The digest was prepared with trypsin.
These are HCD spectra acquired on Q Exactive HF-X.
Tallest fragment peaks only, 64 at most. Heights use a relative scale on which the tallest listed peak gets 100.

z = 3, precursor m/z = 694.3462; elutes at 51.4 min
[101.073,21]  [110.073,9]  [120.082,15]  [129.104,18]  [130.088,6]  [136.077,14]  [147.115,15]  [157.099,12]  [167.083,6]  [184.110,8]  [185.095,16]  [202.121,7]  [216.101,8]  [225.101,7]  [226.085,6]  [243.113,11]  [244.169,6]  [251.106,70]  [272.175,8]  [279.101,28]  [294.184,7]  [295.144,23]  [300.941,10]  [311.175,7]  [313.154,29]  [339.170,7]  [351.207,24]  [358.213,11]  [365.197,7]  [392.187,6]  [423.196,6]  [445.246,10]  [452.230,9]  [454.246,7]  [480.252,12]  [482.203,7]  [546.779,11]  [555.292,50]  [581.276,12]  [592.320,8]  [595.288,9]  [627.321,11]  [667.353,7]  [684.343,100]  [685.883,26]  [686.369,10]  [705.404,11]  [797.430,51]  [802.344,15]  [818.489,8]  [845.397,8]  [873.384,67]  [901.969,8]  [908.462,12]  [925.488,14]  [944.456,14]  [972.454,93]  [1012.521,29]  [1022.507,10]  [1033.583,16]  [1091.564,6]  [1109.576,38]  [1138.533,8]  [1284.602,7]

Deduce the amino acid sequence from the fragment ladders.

Neutral mass 2080.017 Da (precursor m/z 694.3462, 3+).

From the C-terminus, the y series, with water plus one proton (19.018) as its origin:
y1 147.115: +128.097 = K
y2 294.184: +147.069 = F
y3 351.207: +57.023 = G
y4 480.252: +129.045 = E
y5 627.321: +147.069 = F
y6 684.343: +57.022 = G
y7 797.430: +113.087 = L/I
y8 925.488: +128.058 = Q
y9 1012.521: +87.033 = S
y10 1109.576: +97.055 = P
Step from the last y ion to MH+: 971.45 = an unresolved gap

Reading the b ions from the N-terminus, with a proton (1.007) as the start:
b2 279.101: +278.094 = a gap, perhaps D + Y, or F + M, or M + M(+15.99)
b3 392.187: +113.086 = L/I
b? 802.344: +410.157 = an unresolved gap
b? 873.384: +71.040 = A
b? 972.454: +99.070 = V
b? 1284.602: +312.148 = an unresolved gap

Result: [278.094 Da]L[410.157 Da]AVPSQLGFEGFK, incomplete where a mass is shown. L is written for L/I.

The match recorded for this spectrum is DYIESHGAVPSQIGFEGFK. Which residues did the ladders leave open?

Gap 278.094 -> DY (278.090)
Gap 410.157 -> ESHG (410.155)
Peptide mass: 2079.990 Da (calculated).

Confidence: 0.99
Ion assignments:
immonium Q 101.073
immonium H 110.073
immonium F 120.082
y1-H2O 129.104
y1-NH3 130.088
immonium Y 136.077
y1 147.115
int PS-CO 157.099
int PS-H2O 167.083
int PS 185.095
int SQ 216.101
int SH 225.101
a2 251.106
b2 279.101
y2 294.184
int PSQ-H2O 295.144
int PSQ 313.154
y3 351.207
int HGAV 365.197
b3 392.187
y8-H2O²⁺ 454.246
y4 480.252
y10-NH3²⁺ 546.779
y10²⁺ 555.292
y5 627.321
y6 684.343
y7 797.430
b7 802.344
b8 873.384
y17²⁺ 901.969
y8-NH3 908.462
y8 925.488
a9 944.456
b9 972.454
y9 1012.521
y10-H2O 1091.564
y10 1109.576
b11-H2O 1138.533
b12 1284.602
Likely co-fragmented peptide: QNISQIIFSPNK (2+), giving b2 243.113, y3 358.213, y4 445.246, y5 592.320, y6 705.404, y7 818.489, y9 1033.583